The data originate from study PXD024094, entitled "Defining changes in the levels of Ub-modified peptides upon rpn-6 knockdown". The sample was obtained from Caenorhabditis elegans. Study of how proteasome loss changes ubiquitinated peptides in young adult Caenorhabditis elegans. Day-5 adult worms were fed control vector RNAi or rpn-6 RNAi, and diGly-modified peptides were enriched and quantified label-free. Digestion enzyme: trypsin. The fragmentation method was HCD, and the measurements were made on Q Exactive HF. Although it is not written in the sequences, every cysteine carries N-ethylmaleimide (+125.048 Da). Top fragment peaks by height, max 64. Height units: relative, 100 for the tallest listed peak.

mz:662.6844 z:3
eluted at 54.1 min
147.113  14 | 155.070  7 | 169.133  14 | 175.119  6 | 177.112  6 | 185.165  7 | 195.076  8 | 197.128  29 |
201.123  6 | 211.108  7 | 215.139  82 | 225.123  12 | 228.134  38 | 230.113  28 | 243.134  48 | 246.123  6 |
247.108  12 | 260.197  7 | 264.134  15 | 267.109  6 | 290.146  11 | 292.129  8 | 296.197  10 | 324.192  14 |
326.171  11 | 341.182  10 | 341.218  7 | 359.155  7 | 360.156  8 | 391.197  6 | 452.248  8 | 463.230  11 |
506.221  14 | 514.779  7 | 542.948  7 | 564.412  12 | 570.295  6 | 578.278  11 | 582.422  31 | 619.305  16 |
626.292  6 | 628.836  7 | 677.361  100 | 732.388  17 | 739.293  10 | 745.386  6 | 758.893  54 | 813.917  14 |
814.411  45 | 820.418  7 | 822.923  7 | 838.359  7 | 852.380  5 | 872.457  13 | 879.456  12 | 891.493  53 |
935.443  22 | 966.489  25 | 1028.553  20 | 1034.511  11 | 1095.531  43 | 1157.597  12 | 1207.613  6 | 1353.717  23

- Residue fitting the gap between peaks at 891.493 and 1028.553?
  The match is histidine (H): gap 137.060, residue mass 137.059.

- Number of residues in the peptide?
  15 residues.

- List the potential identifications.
  ELVQYPVEHPEK[GG]YLK
Confidence: very high

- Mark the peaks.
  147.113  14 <y1> | 155.070  7 <unassigned> | 169.133  14 <internal PV-CO> | 175.119  6 <unassigned> | 177.112  6 <unassigned> | 185.165  7 <unassigned> | 195.076  8 <unassigned> | 197.128  29 <internal PV> |
201.123  6 <unassigned> | 211.108  7 <unassigned> | 215.139  82 <a2> | 225.123  12 <b2-H2O> | 228.134  38 <internal VQ> | 230.113  28 <unassigned> | 243.134  48 <b2> | 246.123  6 <unassigned> |
247.108  12 <unassigned> | 260.197  7 <y2> | 264.134  15 <internal QY-CO> | 267.109  6 <internal EH> | 290.146  11 <unassigned> | 292.129  8 <internal QY> | 296.197  10 <unassigned> | 324.192  14 <b3-H2O> |
326.171  11 <internal PVE> | 341.182  10 <unassigned> | 341.218  7 <internal LVQ> | 359.155  7 <unassigned> | 360.156  8 <unassigned> | 391.197  6 <internal VQY> | 452.248  8 <b4-H2O> | 463.230  11 <internal PVEH> |
506.221  14 <unassigned> | 514.779  7 <y7^2+> | 542.948  7 <unassigned> | 564.412  12 <unassigned> | 570.295  6 <y8-H2O^2+> | 578.278  11 <unassigned> | 582.422  31 <unassigned> | 619.305  16 <unassigned> |
626.292  6 <unassigned> | 628.836  7 <y9^2+> | 677.361  100 <y10^2+> | 732.388  17 <unassigned> | 739.293  10 <unassigned> | 745.386  6 <internal PEK[GG]YL> | 758.893  54 <y11^2+> | 813.917  14 <y12-H2O^2+> |
814.411  45 <y12-NH3^2+> | 820.418  7 <unassigned> | 822.923  7 <y12^2+> | 838.359  7 <unassigned> | 852.380  5 <unassigned> | 872.457  13 <y13^2+> | 879.456  12 <unassigned> | 891.493  53 <y6> |
935.443  22 <unassigned> | 966.489  25 <unassigned> | 1028.553  20 <y7> | 1034.511  11 <unassigned> | 1095.531  43 <unassigned> | 1157.597  12 <y8> | 1207.613  6 <unassigned> | 1353.717  23 <y10>